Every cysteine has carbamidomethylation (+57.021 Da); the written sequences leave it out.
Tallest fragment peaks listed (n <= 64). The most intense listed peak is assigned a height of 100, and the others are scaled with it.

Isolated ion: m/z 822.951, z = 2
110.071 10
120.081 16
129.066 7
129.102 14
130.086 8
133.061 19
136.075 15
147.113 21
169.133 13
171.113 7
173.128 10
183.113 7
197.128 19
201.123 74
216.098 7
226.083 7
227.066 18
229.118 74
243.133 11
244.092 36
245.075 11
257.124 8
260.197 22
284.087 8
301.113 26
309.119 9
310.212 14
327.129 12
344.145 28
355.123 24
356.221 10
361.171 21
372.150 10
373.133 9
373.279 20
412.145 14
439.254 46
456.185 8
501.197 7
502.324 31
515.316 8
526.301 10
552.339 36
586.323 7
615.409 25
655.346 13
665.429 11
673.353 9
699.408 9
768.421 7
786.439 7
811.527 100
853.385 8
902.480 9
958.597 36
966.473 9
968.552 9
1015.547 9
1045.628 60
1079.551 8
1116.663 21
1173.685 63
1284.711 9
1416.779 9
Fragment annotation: 811.527 y(7)+ | 201.123 a(2)+ | 229.118 b(2)+ | 1173.685 y(11)+ | 1045.628 y(9)+ | 439.254 PVIE internal | 244.092 DQ internal | 958.597 y(8)+ | 552.339 PVIEI internal | 502.324 y(4)+ | 344.145 b(3)+ | 301.113 DQG internal | 615.409 y(5)+ | 355.123 EDQ-H2O internal | 260.197 y(2)+ | 147.113 y(1)+ | 1116.663 y(10)+ | 373.279 y(3)+ | 197.128 PV internal | 227.066 ED-H2O internal | 120.081 immonium F | 129.102 y(1)-H2O+ | 310.212 PVI internal | 169.133 PV-CO internal | 243.133 IE internal | 245.075 ED internal | 372.150 DQGA internal | 1284.711 y(12)-NH3+ | 1416.779 y(13)+ | 373.133 EDQ internal | 257.124 QGA internal | 130.086 y(1)-NH3+ | 129.066 GA internal | 216.098 GAS internal
Peptide matches:
1. VEDQGASFPVIEILK - 99%
Modifications: none
Calculated mass: 1643.8770 Da
Bonds covered: 12 of 14
Residues the ladder does not order: V1-E2, P9-V10

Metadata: Proteins were subjected to digestion with trypsin. The spectra come from Q Exactive, and fragmentation was by HCD.